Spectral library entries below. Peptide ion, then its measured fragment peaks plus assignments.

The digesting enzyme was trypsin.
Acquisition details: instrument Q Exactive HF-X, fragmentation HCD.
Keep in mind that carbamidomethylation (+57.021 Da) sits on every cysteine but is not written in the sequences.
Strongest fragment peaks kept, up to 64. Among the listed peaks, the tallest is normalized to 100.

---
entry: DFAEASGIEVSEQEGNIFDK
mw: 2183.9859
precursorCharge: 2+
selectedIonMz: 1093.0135
x: [120.0825, 129.1041, 130.0882, 133.0880, 147.1149, 201.0898, 219.1157, 230.1166, 235.1110, 262.1433, 263.1063, 272.1282, 272.1758, 288.2081, 334.1438, 348.1601, 405.1821, 409.2137, 419.1949, 428.2208, 435.1942, 440.2200, 445.1767, 458.2274, 460.1848, 463.1882, 506.2314, 516.2117, 522.3008, 534.2284, 589.2314, 603.2459, 621.2587, 636.3450, 647.3317, 658.3168, 660.2706, 662.2784, 678.2817, 693.3660, 702.3222, 758.3380, 763.3712, 773.3563, 791.3680, 822.4086, 902.3951, 920.4113, 933.4440, 950.4689, 978.4644, 1019.4775, 1079.5122, 1125.6296, 1149.5239, 1166.5479, 1229.6893, 1265.6169, 1376.6553, 1394.6606, 1507.7463, 1564.7693, 1651.8030, 1722.8409]
int: [13, 9, 6, 9, 17, 38, 7, 15, 33, 27, 63, 33, 13, 7, 54, 12, 6, 54, 10, 18, 9, 6, 8, 6, 7, 39, 10, 8, 17, 36, 16, 9, 15, 11, 6, 6, 24, 8, 25, 40, 6, 8, 7, 14, 24, 25, 7, 18, 14, 18, 11, 9, 22, 9, 6, 100, 58, 44, 12, 75, 15, 36, 36, 14]
annotation: ["imm(F)", "y_1-H2O", "y_1-NH3", null, "y_1", "int AE", "int FA", null, "a_2", "y_2", "b_2", "int AEA", null, null, "b_3", "int FAE", null, "y_3", "int FAEA", null, "a_4", null, "b_4-H2O", null, null, "b_4", "a_5", "b_5-H2O", "y_4", "b_5", null, "b_6-H2O", "b_6", "y_5", null, null, "b_7-H2O", null, "b_7", "y_6", null, null, "a_8", "b_8-H2O", "b_8", "y_7", "b_9-H2O", "b_9", "y_8-NH3", "y_8", null, "b_10", "y_9", null, "y_10-NH3", "y_10", null, "y_11", "y_12-H2O", "y_12", "y_13", "y_14", "y_15", "y_16"]
How sure: 0.99

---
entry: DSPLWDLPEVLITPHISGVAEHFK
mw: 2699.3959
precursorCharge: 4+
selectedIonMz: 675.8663
x: [120.0825, 130.0517, 136.0772, 159.0941, 173.1306, 175.0738, 183.1510, 185.1677, 187.1466, 199.1101, 199.1835, 201.1261, 203.0690, 211.1469, 213.1623, 215.1416, 227.1060, 227.1782, 235.1221, 258.1479, 282.1129, 286.1429, 294.1854, 300.9146, 300.9583, 302.1169, 326.1753, 413.2091, 415.1927, 416.7568, 439.2615, 444.2579, 512.2554, 562.8035, 581.3355, 610.3442, 611.3303, 619.3464, 625.3462, 631.3282, 661.8571, 709.3884, 714.3190, 718.3939, 718.8999, 752.3909, 766.4273, 774.9424, 775.4426, 824.4799, 827.4052, 847.4756, 851.4459, 865.4715, 871.4978, 874.4528, 889.4928, 915.0197, 936.5102, 937.5248, 950.5098, 987.5345, 1065.5579, 1221.6412]
int: [21, 14, 16, 14, 56, 35, 25, 15, 19, 13, 18, 36, 14, 19, 15, 13, 40, 17, 21, 59, 27, 19, 14, 22, 24, 16, 32, 19, 20, 16, 21, 13, 43, 38, 22, 27, 100, 14, 65, 13, 38, 12, 13, 43, 46, 14, 18, 39, 53, 36, 21, 12, 28, 12, 23, 41, 19, 55, 21, 35, 16, 20, 23, 28]
annotation: ["imm(F)", null, null, "imm(W)", "int IS-CO", "a_2", "int PL-CO", "int VL-CO", "int IT-CO", "int TP", "int LI-CO", "int IS", "b_2", "int PL", "int VL", "int IT", "int PE", "int LI", "int PH", "int ISG", "b_3-H2O", null, "y_2", null, null, "int WD", "int DLP", "b_4", null, null, "int LPEV", null, "int PLWD", "y_10^2", null, null, "y_11^2", null, "y_17^3", "y_5", "y_12^2", "y_13-H2O^2", "b_6", "y_13^2", "y_13^2 13C", null, "y_14-NH3^2", "y_14^2", "y_14^2 13C", "y_15^2", "b_7", null, null, null, null, "y_8", null, null, null, "y_17^2", null, "y_9", null, null]
How sure: 0.99

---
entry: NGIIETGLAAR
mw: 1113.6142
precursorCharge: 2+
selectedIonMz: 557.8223
x: [101.0729, 104.0542, 127.0519, 129.0673, 129.1041, 130.0881, 136.0773, 143.1196, 144.0787, 147.1147, 169.1353, 172.0739, 175.1213, 197.1312, 199.1107, 199.1830, 215.1412, 226.1213, 227.1051, 227.1786, 240.1366, 243.1363, 246.1590, 257.1643, 267.1484, 268.1325, 284.1281, 285.1595, 300.9447, 317.1979, 343.2383, 398.2461, 406.7402, 414.2760, 415.2798, 430.2831, 468.2633, 484.2769, 487.3053, 492.2783, 492.7804, 493.2818, 549.2957, 588.3542, 668.3754, 699.3904, 701.4335, 717.3976, 743.3995, 757.4528, 758.4538, 786.4335, 812.4761, 813.4677, 830.4838, 857.4659, 874.4340, 887.5035, 888.5043, 943.5634, 985.5580, 988.5650, 1000.5860, 1010.5746]
int: [3, 2, 3, 2, 6, 4, 2, 2, 10, 8, 3, 50, 6, 3, 7, 4, 4, 6, 7, 2, 4, 4, 2, 9, 5, 9, 2, 63, 2, 4, 6, 2, 2, 2, 3, 2, 2, 2, 13, 2, 9, 24, 2, 31, 2, 6, 2, 52, 2, 5, 9, 2, 3, 2, 100, 3, 2, 5, 7, 5, 3, 2, 2, 3]
annotation: [null, null, null, null, null, null, null, null, "a_2", null, null, "b_2", "y_1", null, null, "int II-CO", "int IE-CO", null, null, "int II", null, "int IE", "y_2", "a_3", "b_3-H2O", "b_3-NH3", null, "b_3", null, "y_3", null, "b_4", "y_8-H2O^2", null, null, "y_4", null, null, "y_5", null, null, null, null, "y_6", null, "y_7-H2O", null, "y_7", null, null, null, null, "y_8-H2O", null, "y_8", null, null, null, null, "y_9", null, null, "y_10", null]
How sure: 0.99

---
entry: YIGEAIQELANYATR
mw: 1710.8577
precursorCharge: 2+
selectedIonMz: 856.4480
x: [120.0826, 129.1041, 136.0775, 147.1146, 159.0934, 171.1146, 175.1212, 187.0740, 201.0899, 233.1683, 249.1628, 258.1117, 272.1756, 276.1706, 277.1581, 289.1362, 291.1735, 300.1591, 300.9357, 306.1640, 317.2223, 326.1747, 328.1910, 334.1854, 343.2012, 347.2086, 371.1970, 405.2025, 421.1767, 435.2285, 441.2762, 445.2133, 463.2234, 484.2827, 489.2384, 506.2680, 510.2742, 516.2542, 524.2710, 534.2629, 597.3652, 602.3278, 619.3539, 624.3184, 647.3496, 694.3835, 695.3565, 760.4405, 765.4240, 808.4421, 847.4383, 902.4813, 903.4816, 904.4706, 935.5341, 937.4865, 1047.5452, 1048.5256, 1065.5464, 1162.6415, 1178.6285, 1249.6710, 1378.7100, 1435.7368]
int: [11, 7, 49, 6, 8, 4, 13, 8, 6, 8, 94, 40, 14, 8, 34, 8, 4, 7, 10, 13, 7, 5, 6, 17, 6, 13, 22, 5, 11, 7, 5, 4, 13, 7, 9, 13, 12, 6, 5, 24, 6, 6, 9, 23, 7, 5, 45, 5, 6, 35, 4, 5, 6, 6, 9, 51, 6, 14, 100, 5, 54, 37, 14, 47]
annotation: [null, null, "imm(Y)", null, null, "int IG", "y_1", "int GE", "int EA", null, "a_2", "int QE", null, "y_2", "b_2", null, null, "int IGE", null, null, null, null, null, null, null, "y_3", "int IQE", null, null, "a_4", null, "b_4-H2O", "b_4", "int IQEL", null, "a_5", "y_4", "b_5-H2O", "y_9-H2O^2", "b_5", null, null, "a_6", "y_5", "b_6", null, "y_6", null, null, "y_7", "prec-H2O^2", null, null, null, null, "y_8", "y_9-H2O", "y_9-NH3", "y_9", null, "y_10", "y_11", "y_12", "y_13"]
How sure: 0.99